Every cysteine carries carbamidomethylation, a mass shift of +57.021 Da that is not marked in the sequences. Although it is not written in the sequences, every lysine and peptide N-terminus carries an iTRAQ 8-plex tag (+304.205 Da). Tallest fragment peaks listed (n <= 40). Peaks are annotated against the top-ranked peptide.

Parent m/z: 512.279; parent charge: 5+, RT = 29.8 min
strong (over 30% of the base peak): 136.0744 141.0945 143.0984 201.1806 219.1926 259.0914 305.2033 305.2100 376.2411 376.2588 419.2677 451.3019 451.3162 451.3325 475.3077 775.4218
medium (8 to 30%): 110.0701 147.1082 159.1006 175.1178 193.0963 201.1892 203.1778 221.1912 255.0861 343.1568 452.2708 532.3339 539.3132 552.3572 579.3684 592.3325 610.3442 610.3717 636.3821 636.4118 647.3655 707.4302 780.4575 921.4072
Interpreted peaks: 451.3162: y1 +K | 579.3684: y3 +GA | 707.4302: y5 +AG | 376.2411: b1 +A | 475.3077: b2 +V | 532.3339: b3 +G | 647.3655: b4 +N(+0.98) | 775.4218: b6 +AG | 343.1568: internal-VGN(+0.98)A | 136.0744: Imm-Y | 305.2100: cleaved tag
Leading candidate: AVGN(+0.98)AGYEVGADVSGVVAGGAK
Chance of being right: 90%
Modifications: deamidation on N4 | Theoretical neutral mass: 2556.3645 Da | Bond coverage: 8 of 21 | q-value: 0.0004 | Organism: Arachis hypogaea | Neutral mass: 2556.359 Da

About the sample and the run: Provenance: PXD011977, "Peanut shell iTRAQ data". Taxon: Arachis hypogaea. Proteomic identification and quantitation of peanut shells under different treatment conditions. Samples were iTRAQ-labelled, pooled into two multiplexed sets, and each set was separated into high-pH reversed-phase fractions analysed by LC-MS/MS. Experimental condition: run type: fraction series; material: shell; extract: high-pH reversed-phase peptide fraction; itraq channels: mixed treatment conditions. Peptides were produced with trypsin as the protease. MS used: TripleTOF 5600.